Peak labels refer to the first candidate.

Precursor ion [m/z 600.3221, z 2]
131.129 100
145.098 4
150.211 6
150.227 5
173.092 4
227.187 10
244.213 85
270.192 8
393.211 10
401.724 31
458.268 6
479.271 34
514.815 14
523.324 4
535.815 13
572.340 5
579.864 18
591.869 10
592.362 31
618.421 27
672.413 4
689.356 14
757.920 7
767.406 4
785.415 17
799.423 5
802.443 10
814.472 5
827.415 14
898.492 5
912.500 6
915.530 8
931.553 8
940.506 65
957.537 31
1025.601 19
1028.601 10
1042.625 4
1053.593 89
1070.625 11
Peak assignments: nothing assigned
Candidate: no peptide assigned
Observed mass: 1198.630 Da

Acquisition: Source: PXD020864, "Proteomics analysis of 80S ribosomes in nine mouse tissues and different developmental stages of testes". Species of origin: Mus musculus. The sample: material: kidney; time: adult; extract: 80S ribosome (monosome) proteins. The digest was prepared with trypsin. Measured on Orbitrap Fusion Lumos (HCD).